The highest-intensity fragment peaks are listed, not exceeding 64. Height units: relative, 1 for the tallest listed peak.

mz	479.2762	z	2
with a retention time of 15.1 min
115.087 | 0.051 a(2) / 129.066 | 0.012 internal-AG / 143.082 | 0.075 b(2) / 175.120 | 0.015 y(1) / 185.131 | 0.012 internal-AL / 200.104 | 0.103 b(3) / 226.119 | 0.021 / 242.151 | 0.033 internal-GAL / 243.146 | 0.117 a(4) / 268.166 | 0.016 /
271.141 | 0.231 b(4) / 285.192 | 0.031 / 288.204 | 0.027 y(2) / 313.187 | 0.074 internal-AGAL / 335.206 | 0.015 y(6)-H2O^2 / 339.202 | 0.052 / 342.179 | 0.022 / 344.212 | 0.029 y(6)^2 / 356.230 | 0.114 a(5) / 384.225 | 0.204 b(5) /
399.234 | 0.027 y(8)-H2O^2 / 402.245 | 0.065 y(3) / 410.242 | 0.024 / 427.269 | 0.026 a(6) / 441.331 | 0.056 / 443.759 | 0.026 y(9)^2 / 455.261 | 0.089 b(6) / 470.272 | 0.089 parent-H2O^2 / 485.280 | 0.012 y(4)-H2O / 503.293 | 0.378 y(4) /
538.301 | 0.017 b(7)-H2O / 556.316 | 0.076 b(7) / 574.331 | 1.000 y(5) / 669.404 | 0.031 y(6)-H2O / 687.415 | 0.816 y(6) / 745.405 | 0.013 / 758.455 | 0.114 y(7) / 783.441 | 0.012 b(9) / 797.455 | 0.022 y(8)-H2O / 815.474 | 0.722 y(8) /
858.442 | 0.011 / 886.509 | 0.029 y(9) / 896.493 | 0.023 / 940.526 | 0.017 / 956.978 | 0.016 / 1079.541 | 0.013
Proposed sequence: AAGALATNLR
Confidence: very strong
Other possibilities: none close
Modifications: none | Share of listed intensity explained: 94% | Bond coverage: 9 of 9 | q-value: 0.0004

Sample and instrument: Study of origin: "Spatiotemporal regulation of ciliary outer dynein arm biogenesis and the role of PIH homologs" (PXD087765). Origin (species): Trypanosoma brucei. Sample details: genotype: PIH1D1 RNAi knockdown. Digestion protease: trypsin. Note that the instrument was TripleTOF 5600.